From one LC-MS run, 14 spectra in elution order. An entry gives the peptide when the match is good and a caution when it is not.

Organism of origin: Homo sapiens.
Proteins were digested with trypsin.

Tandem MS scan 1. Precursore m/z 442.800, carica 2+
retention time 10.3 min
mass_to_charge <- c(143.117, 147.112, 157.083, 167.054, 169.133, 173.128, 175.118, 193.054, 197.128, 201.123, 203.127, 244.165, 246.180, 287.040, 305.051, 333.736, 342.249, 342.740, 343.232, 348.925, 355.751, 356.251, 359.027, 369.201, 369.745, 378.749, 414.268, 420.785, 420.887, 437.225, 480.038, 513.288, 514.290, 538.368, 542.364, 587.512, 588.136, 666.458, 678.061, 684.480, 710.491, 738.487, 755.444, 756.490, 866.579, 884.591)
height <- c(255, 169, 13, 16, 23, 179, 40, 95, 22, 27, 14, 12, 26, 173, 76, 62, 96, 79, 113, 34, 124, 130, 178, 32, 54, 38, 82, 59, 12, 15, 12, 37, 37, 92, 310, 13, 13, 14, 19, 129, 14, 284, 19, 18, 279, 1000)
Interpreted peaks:
147.112 → y1 +K
246.180 → y2 +V
684.480 → y6
342.740 → y6++
201.123 → b2 +TV
343.232 → b3 +K(me)
414.268 → b4 +A
542.364 → b5 +K
738.487 → b7 +PV
369.745 → b7++
173.128 → a2
710.491 → a7
884.591 → precursor
342.249 → int K(me)AK
Interpretation: TVK(me)AKPVK
Reliability: likely
Other candidates: TVKAK(me)PVK (long shot)
The site of the modification is ambiguous.
Taxon: Homo sapiens

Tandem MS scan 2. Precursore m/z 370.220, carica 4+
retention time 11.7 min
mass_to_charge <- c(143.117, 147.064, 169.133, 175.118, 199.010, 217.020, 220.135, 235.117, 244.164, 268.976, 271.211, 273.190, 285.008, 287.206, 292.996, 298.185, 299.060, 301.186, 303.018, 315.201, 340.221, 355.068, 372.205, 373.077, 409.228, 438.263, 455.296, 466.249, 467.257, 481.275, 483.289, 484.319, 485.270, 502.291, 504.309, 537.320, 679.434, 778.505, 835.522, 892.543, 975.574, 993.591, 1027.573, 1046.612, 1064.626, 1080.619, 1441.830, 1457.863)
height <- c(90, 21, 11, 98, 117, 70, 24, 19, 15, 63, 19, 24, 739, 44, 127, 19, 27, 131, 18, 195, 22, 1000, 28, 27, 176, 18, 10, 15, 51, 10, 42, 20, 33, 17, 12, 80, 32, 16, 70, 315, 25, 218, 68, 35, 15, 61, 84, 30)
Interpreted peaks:
175.118 → y1 +R
409.228 → y3 +PH
537.320 → y4 +K
679.434 → y5 +K(me)
340.221 → y5++
778.505 → y6 +V
835.522 → y7 +G
892.543 → y8 +G
298.185 → y8+++
993.591 → y9 +T
1080.619 → y10 +S
301.186 → b3 +K(me)SA
485.270 → b5 +PS
438.263 → y8-NH3++
975.574 → y9-H2O
467.257 → b5-H2O
273.190 → a3
Interpretation: K(me)SAPSTGGVK(me)KPHR
Reliability: very likely
Modified residues: methylation on K1 and methylation on K10
Taxon: Homo sapiens
Order not shown by the fragments: K1-A3, P12-H13

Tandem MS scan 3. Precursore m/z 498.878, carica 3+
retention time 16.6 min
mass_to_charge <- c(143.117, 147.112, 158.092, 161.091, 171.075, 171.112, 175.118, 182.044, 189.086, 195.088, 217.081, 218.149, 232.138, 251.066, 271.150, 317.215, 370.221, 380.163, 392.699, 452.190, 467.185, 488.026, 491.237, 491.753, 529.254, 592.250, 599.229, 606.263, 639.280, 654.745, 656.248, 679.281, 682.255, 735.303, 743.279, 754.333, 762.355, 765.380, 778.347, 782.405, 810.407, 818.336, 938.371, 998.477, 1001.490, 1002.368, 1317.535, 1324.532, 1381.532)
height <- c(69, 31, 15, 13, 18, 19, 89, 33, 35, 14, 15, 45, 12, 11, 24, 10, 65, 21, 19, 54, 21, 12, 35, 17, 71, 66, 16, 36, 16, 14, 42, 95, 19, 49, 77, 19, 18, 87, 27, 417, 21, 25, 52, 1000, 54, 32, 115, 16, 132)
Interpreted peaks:
175.118 → y1 +R
232.138 → y2 +G
452.190 → y4 +GM(diox)
599.229 → y5 +M(ox)
656.248 → y6 +G
743.279 → y7 +S
1002.368 → y9 +C(cam)V
1324.532 → y12 +QGH
1381.532 → y13 +G
171.112 → b2 +IG
158.092 → y1-NH3
592.250 → y6-CH4SO
679.281 → y7-CH4SO
778.347 → y8-CH4SO
1317.535 → y13-CH4SO
682.255 → y13-H2O++
143.117 → a2
Interpretation: IGQGHC(cam)VSGM(ox)GM(diox)GR
Reliability: very likely
Modified residues: carbamidomethylation on C6, oxidation on M10 and dioxidation on M12
Taxon: Homo sapiens
Order not shown by the fragments: Q3-H5, C6-V7, G11-M12

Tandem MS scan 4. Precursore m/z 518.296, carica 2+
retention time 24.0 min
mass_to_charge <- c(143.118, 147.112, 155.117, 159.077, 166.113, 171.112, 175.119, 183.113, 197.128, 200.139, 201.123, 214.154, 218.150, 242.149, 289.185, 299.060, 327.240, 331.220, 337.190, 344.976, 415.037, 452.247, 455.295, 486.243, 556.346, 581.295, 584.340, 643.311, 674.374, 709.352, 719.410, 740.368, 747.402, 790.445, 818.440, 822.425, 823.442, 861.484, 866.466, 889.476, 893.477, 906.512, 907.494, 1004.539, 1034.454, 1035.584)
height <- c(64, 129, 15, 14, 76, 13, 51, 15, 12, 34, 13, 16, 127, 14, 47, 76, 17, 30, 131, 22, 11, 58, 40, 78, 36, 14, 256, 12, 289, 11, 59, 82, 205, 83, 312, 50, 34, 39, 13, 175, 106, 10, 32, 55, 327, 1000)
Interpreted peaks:
147.112 → y1 +K
218.150 → y2 +A
289.185 → y3 +A
452.247 → y4 +Y
581.295 → y5 +E
709.352 → y6 +Q
822.425 → y7 +L
893.477 → y8 +A
214.154 → b2 +K(me)A
327.240 → b3 +L
455.295 → b4 +Q
584.340 → b5 +E
747.402 → b6 +Y
818.440 → b7 +A
889.476 → b8 +A
200.139 → y2-H2O
201.123 → y2-NH3
197.128 → b2-NH3
556.346 → a5
719.410 → a6
790.445 → a7
861.484 → a8
1035.584 → precursor
Interpretation: K(me)ALQEYAAK
Reliability: very likely
Modified residues: methylation on K1
Taxon: Homo sapiens
Order not shown by the fragments: none

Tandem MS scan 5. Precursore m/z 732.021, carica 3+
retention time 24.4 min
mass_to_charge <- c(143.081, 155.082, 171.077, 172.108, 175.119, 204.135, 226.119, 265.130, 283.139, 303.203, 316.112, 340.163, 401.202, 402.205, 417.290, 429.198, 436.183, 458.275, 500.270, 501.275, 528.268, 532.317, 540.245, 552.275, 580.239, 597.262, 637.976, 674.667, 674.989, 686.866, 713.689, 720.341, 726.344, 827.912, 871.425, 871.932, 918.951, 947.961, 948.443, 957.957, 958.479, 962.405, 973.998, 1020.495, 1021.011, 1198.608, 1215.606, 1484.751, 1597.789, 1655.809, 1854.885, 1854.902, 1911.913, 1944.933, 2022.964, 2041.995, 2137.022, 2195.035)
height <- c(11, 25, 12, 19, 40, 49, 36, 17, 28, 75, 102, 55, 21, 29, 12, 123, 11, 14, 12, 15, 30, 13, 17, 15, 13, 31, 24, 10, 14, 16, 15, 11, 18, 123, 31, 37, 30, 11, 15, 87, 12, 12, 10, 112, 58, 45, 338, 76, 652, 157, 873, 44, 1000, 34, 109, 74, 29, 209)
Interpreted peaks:
175.119 → y1 +R
458.275 → y4 +P(ox)GL
1215.606 → y12
1484.751 → y15 +P(ox)GV
1597.789 → y16 +P(ox)
827.912 → y17++ +G
871.425 → y18++ +S
1854.902 → y19 +P(ox)
1911.913 → y20 +G
637.976 → y20+++
1020.495 → y21++ +Q
2137.022 → y22 +P
155.082 → b2 +GP
283.139 → b3 +Q
340.163 → b4 +G
540.245 → b6 +P(ox)S
597.262 → b7 +G
918.951 → y19-H2O++
2022.964 → y21-NH3
265.130 → b3-H2O
436.183 → b5-NH3
580.239 → b7-NH3
726.344 → precursor-NH3+++
143.081 → int GP(ox)-CO
171.077 → int GP(ox)
226.119 → int PQ
871.932 → y18++ 13C
Interpretation: GPQGP(ox)SGP(ox)P(ox)GVP(ox)GSP(ox)GSSRP(ox)GLR
Reliability: likely

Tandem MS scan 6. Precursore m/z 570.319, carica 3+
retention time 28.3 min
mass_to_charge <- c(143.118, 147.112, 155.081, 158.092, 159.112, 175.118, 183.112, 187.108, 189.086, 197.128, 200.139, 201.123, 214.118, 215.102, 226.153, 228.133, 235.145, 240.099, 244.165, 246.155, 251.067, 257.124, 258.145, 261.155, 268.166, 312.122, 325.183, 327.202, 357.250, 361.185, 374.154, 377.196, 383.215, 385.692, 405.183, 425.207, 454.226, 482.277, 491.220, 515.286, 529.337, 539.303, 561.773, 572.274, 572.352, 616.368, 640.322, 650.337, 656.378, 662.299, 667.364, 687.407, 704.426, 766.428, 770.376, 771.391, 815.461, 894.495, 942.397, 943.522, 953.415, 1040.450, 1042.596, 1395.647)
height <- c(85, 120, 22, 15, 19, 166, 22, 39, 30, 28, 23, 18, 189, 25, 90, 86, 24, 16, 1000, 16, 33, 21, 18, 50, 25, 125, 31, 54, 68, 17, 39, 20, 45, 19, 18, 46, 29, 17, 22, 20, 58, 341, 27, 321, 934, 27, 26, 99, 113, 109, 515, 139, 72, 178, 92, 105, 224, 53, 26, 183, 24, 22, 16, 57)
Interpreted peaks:
175.118 → y1 +R
246.155 → y2 +A
383.215 → y3 +H
482.277 → y4 +V
539.303 → y5 +G
667.364 → y6 +Q
766.428 → y7 +V
894.495 → y8 +Q
189.086 → b2 +ST
529.337 → b5 +VK(me)V
616.368 → b6 +S
687.407 → b7 +A
815.461 → b8 +Q
943.522 → b9 +Q
1042.596 → b10 +V
158.092 → y1-NH3
650.337 → y6-NH3
258.145 → int VSA
Interpretation: STVK(me)VSAQQVQGVHAR
Reliability: very likely
Modified residues: methylation on K4
Taxon: Homo sapiens
Order not shown by the fragments: S1-T2, V3-V5

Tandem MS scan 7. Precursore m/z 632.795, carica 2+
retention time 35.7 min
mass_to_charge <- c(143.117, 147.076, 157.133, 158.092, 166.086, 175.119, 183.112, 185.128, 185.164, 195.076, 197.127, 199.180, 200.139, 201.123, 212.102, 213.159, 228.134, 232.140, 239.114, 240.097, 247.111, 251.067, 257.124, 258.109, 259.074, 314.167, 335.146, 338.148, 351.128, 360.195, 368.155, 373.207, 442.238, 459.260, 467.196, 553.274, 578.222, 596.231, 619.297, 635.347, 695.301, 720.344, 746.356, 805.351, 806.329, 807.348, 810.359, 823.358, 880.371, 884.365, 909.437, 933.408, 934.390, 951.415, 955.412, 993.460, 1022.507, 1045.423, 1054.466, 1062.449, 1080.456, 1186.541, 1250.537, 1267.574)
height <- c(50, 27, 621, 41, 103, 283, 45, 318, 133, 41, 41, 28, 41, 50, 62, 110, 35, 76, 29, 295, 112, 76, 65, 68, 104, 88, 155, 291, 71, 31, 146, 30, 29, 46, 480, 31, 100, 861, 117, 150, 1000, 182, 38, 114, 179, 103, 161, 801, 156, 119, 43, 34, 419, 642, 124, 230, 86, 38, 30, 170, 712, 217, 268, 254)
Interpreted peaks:
175.119 → y1 +R
338.148 → y2 +M(diox)
596.231 → y4 +EE
695.301 → y5 +V
823.358 → y6 +Q
951.415 → y7 +Q
1080.456 → y8 +E
185.128 → b2 +AL
314.167 → b3 +E
158.092 → y1-NH3
578.222 → y4-H2O
805.351 → y6-H2O
806.329 → y6-NH3
933.408 → y7-H2O
934.390 → y7-NH3
1062.449 → y8-H2O
157.133 → a2
200.139 → int QV-CO
228.134 → int QV
240.097 → int EQ-H2O
257.124 → int QQ
258.109 → int EQ
Interpretation: ALEQQVEEM(diox)R
Reliability: very likely
Modified residues: dioxidation on M9
Taxon: Homo sapiens
Order not shown by the fragments: A1-L2

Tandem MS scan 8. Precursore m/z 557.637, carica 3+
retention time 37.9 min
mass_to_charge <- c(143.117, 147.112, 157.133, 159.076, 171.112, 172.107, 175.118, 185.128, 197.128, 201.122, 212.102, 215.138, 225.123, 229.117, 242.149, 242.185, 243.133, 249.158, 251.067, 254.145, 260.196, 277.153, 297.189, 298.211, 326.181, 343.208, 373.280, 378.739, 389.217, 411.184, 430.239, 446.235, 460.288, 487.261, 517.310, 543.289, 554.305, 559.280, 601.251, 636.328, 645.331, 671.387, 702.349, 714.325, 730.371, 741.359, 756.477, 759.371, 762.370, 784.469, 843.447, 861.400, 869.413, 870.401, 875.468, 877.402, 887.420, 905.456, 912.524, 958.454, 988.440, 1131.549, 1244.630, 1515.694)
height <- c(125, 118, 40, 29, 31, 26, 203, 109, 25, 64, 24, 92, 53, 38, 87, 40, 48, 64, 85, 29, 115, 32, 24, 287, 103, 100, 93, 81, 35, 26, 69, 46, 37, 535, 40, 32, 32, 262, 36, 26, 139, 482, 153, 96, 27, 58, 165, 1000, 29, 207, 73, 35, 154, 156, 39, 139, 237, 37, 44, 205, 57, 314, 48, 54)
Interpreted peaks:
175.118 → y1 +R
343.208 → y3 +PA
172.107 → y3++
430.239 → y4 +S
487.261 → y5 +G
645.331 → y7 +SA
702.349 → y8 +G
759.371 → y9 +G
887.420 → y10 +Q
242.185 → b2 +VK(me)
460.288 → b4 +AF
517.310 → b5 +G
671.387 → b7 +PG
784.469 → b8 +L
912.524 → b9 +Q
326.181 → y3-NH3
741.359 → y9-H2O
869.413 → y10-H2O
870.401 → y10-NH3
756.477 → a8
143.117 → int GL-CO
159.076 → int SA
171.112 → int GL
212.102 → int GPG
242.149 → int LQ
Interpretation: VK(me)AFGPGLQGGSAGSPAR
Reliability: very likely
Modified residues: methylation on K2
Taxon: Homo sapiens
Order not shown by the fragments: V1-K2, A3-F4, P6-G7, S12-A13, P16-A17

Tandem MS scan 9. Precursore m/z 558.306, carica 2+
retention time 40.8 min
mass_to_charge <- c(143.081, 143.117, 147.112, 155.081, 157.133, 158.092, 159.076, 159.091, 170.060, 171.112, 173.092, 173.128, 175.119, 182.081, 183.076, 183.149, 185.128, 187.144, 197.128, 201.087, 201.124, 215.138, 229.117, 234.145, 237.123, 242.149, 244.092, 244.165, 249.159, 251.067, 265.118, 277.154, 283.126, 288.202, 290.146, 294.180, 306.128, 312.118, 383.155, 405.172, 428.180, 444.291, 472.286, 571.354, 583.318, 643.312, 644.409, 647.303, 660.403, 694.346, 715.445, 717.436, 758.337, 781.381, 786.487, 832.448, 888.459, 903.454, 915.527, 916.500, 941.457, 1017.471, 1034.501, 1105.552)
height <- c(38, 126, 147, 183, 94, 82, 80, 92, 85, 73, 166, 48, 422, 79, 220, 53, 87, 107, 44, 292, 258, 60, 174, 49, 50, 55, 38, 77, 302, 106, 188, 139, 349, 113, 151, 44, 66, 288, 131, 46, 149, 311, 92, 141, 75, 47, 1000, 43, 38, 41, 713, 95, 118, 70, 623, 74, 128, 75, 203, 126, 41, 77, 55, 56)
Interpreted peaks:
175.119 → y1 +R
288.202 → y2 +I
444.291 → y3 +K(fo)
644.409 → y5 +SI
715.445 → y6 +A
786.487 → y7 +A
915.527 → y8 +E
201.087 → b2 +EA
158.092 → y1-NH3
183.076 → b2-H2O
312.118 → b3-H2O
383.155 → b4-H2O
173.092 → a2
143.081 → int AA
159.076 → int AS
173.128 → int SI-CO
201.124 → int SI
Interpretation: EAEAASIK(fo)IR
Reliability: very likely
Modified residues: formylation on K8
Taxon: Homo sapiens
Order not shown by the fragments: E1-A2, S6-I7

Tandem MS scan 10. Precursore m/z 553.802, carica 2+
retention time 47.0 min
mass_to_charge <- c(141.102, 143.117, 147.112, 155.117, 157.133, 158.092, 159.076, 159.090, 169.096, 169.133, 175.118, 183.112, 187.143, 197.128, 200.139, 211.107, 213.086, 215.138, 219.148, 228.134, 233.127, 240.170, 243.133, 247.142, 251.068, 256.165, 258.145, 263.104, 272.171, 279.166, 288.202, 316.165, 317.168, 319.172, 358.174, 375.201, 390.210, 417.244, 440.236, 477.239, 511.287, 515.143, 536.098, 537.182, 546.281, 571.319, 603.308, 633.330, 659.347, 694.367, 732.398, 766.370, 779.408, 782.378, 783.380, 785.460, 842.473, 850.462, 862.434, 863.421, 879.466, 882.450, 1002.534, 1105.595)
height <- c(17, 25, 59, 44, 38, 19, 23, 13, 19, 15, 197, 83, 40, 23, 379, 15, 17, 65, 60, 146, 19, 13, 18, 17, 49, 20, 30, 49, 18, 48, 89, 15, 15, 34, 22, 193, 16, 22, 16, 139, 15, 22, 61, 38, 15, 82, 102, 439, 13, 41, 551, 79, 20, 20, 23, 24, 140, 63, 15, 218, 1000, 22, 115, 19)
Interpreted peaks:
175.118 → y1 +R
319.172 → y3 +GS
390.210 → y4 +A
477.239 → y5 +S
633.330 → y6 +K(fo)
317.168 → y6++
732.398 → y7 +V
879.466 → y8 +F
440.236 → y8++
228.134 → b2 +NL
375.201 → b3 +F
158.092 → y1-NH3
862.434 → y8-NH3
211.107 → b2-NH3
358.174 → b3-NH3
200.139 → a2
159.076 → int SA
219.148 → int FV-CO
247.142 → int FV
256.165 → int VK(fo)
Interpretation: NLFVK(fo)SAGSR
Reliability: very likely
Modified residues: formylation on K5
Taxon: Homo sapiens
Order not shown by the fragments: N1-L2, G8-S9

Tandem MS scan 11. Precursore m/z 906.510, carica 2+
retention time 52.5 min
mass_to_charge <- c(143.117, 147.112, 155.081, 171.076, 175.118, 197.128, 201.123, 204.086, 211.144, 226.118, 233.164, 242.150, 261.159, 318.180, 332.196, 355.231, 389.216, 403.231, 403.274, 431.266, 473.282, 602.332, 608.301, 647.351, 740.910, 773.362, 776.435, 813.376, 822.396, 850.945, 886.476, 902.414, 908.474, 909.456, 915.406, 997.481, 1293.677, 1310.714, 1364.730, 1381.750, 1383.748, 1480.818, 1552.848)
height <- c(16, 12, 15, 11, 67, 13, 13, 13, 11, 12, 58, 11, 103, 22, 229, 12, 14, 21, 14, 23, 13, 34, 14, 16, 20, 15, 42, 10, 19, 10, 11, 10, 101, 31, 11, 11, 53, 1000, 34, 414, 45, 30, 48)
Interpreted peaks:
175.118 → y1 +R
473.282 → y4 +QGL
1310.714 → y11
1381.750 → y12 +A
1480.818 → y13 +V
740.910 → y13++
776.435 → y14++ +A
261.159 → b2 +LF
332.196 → b3 +A
431.266 → b4 +V
1293.677 → y11-NH3
647.351 → y11-NH3++
1364.730 → y12-NH3
233.164 → a2
242.150 → int AVA
318.180 → int FAV
389.216 → int FAVA
Interpretation: LFAVAPNQNLK(me)EQGLR
Reliability: long shot

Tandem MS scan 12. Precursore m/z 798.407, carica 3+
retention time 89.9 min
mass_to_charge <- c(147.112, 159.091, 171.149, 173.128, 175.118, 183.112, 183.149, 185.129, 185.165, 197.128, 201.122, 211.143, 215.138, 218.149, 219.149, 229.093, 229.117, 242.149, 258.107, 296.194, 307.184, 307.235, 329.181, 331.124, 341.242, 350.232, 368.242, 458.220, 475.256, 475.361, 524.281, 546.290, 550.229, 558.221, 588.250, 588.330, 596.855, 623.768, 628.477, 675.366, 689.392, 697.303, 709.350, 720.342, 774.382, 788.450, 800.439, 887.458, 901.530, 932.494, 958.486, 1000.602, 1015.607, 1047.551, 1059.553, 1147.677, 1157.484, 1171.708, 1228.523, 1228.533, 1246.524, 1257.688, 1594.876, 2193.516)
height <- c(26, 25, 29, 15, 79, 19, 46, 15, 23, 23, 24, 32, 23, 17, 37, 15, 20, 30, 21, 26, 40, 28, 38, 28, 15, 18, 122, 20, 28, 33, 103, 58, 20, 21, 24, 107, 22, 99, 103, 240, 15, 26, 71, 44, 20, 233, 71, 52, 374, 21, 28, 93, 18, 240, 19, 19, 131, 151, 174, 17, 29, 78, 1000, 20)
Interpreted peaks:
147.112 → y1 +K
218.149 → y2 +A
475.256 → y4 +QE
588.330 → y5 +L
675.366 → y6 +S
788.450 → y7 +I
901.530 → y8 +L
1000.602 → y9 +V
1147.677 → y10 +F
229.093 → b2 +NN
588.250 → b10++
1246.524 → b11 +A
623.768 → b11++
697.303 → b12++ +F
201.122 → y2-NH3
329.181 → y3-H2O
458.220 → y4-NH3
1157.484 → b10-H2O
1228.523 → b11-H2O
Interpretation: NNNEK(fo)DM(ox)ALTAFVLISLQEAK
Reliability: likely

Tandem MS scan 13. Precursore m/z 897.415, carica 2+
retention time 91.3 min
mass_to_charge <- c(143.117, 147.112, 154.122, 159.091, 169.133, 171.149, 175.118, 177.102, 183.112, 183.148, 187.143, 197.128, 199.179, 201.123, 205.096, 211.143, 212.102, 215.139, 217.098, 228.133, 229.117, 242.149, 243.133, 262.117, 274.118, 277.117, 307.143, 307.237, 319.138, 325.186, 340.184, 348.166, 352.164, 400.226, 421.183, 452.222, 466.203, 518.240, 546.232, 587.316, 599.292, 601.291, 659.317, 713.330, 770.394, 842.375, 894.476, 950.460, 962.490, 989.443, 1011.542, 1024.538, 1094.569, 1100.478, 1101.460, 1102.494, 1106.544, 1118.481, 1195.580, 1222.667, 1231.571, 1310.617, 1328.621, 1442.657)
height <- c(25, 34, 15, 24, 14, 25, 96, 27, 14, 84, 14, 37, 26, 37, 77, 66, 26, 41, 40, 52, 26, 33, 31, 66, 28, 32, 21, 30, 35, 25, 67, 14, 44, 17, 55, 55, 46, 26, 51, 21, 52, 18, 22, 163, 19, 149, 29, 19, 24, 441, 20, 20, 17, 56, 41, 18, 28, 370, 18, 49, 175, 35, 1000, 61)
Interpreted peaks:
175.118 → y1 +R
452.222 → y3 +SW(kyn)
599.292 → y4 +F
713.330 → y5 +N
842.375 → y6 +E
989.443 → y7 +F
1118.481 → y8 +E
1231.571 → y9 +L
1328.621 → y10 +P
1442.657 → y11 +N
205.096 → b2 +FG
352.164 → b3 +F
466.203 → b4 +N
348.166 → y2-NH3
1100.478 → y8-H2O
1101.460 → y8-NH3
1310.617 → y10-H2O
546.232 → b5-NH3
659.317 → b6-NH3
177.102 → a2
183.148 → int PL-CO
211.143 → int PL
212.102 → int NP
215.139 → int LE-CO
243.133 → int LE
262.117 → int FN
277.117 → int EF
319.138 → int GFN
325.186 → int NPL
340.184 → int PLE
159.091 → Imm-W
Interpretation: FGFNPLEFENFSW(kyn)R
Reliability: very likely
Modified residues: oxidation to kynurenine on W13
Taxon: Homo sapiens
Order not shown by the fragments: F1-G2, S12-W13

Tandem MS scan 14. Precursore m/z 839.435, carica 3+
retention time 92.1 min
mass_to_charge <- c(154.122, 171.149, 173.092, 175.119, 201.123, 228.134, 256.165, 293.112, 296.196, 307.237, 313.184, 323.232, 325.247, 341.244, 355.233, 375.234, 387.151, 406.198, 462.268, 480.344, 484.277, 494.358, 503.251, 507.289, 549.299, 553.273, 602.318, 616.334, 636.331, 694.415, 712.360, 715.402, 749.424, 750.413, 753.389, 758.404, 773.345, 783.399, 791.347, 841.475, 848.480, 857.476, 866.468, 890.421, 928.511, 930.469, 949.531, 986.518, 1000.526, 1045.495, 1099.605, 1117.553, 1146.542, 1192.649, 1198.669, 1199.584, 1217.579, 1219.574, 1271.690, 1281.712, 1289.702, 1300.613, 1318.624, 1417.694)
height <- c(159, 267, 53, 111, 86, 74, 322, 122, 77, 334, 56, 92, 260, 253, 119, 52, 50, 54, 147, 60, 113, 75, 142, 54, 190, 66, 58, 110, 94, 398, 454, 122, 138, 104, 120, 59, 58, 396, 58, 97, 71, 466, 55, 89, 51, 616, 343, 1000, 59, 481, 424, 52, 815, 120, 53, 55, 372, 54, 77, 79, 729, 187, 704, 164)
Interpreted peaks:
175.119 → y1 +R
375.234 → y3 +TV
462.268 → y4 +S
549.299 → y5 +S
712.360 → y6 +Y
783.399 → y7 +A
930.469 → y8 +F
1045.495 → y9 +D
1146.542 → y10 +T
1217.579 → y11 +A
1318.624 → y12 +T
1417.694 → y13 +V
256.165 → b2 +(fo)-VK
355.233 → b3 +V
484.277 → b4 +E
694.415 → b6 +PL
857.476 → b7 +Y
986.518 → b8 +E
1099.605 → b9 +L
1198.669 → b10 +V
1300.613 → y12-H2O
1281.712 → b11-H2O
173.092 → int TA
201.123 → int VT
293.112 → int YE
406.198 → int LYE
503.251 → int EPLY
616.334 → int PLYEL
715.402 → int PLYELV
Interpretation: (fo)-VKVEPLYELVTATDFAYSSTVR
Reliability: toss-up
Other candidates: VK(fo)VEPLYELVTATDFAYSSTVR (long shot)
The site of the modification is ambiguous.
Taxon: Homo sapiens